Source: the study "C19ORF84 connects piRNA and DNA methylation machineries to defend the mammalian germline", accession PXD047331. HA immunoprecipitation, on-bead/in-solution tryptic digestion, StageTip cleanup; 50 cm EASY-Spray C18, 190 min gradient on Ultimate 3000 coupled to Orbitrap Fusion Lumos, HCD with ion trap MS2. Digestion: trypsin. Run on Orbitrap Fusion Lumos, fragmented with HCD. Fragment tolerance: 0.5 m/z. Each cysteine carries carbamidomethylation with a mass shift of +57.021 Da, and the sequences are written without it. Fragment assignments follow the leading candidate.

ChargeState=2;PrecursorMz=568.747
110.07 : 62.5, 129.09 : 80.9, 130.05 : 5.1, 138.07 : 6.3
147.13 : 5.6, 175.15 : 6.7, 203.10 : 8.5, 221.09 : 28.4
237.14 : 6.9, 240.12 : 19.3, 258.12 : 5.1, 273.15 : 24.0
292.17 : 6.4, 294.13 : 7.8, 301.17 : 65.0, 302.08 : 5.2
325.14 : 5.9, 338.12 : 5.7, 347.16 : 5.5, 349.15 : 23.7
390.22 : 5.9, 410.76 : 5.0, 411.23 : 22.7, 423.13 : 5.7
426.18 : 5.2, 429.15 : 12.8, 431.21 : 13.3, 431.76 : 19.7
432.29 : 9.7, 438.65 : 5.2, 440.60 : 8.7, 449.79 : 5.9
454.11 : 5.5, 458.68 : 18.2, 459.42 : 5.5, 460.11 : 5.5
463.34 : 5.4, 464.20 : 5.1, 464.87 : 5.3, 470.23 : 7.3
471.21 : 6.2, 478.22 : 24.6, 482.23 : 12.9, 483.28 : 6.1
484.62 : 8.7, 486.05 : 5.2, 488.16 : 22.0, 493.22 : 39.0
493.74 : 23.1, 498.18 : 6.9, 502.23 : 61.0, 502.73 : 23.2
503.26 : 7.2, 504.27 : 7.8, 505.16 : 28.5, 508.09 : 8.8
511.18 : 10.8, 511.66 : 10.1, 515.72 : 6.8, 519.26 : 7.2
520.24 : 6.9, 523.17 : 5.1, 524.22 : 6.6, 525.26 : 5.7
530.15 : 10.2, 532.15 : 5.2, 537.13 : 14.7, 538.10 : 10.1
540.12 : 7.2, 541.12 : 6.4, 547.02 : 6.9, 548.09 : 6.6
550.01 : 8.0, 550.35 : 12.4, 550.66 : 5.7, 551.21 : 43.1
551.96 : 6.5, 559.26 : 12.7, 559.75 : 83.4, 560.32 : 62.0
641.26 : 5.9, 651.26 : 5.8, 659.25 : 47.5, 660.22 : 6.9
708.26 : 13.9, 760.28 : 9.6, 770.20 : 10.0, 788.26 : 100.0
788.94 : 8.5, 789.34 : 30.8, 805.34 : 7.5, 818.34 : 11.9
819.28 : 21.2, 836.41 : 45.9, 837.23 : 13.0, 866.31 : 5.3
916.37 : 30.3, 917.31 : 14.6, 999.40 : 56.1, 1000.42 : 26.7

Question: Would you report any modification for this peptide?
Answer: None to report.

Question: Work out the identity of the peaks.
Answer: 221.09 = y2; 349.15 = y3; 478.22 = y4; 708.26 = y6; 836.41 = y7; 999.40 = y8; 301.17 = b2; 429.15 = b3; 530.15 = b4; 659.25 = b5; 788.26 = b6; 916.37 = b7; 458.68 = b7^2; 203.10 = y2-H2O; 460.11 = y4-H2O; 818.34 = y7-H2O; 819.28 = y7-NH3; 411.23 = b3-H2O; 641.26 = b5-H2O; 770.20 = b6-H2O; 273.15 = a2; 760.28 = a6; 502.23 = b8^2 or a4; 559.75 = precursor-H2O^2; 660.22 = b5 iso1; 837.23 = y7 iso1; 917.31 = b7 iso1; 1000.42 = y8 iso1

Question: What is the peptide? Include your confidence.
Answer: HYQTEEKSD, firm

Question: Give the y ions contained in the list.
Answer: y2, y3, y4, y6, y7 and y8.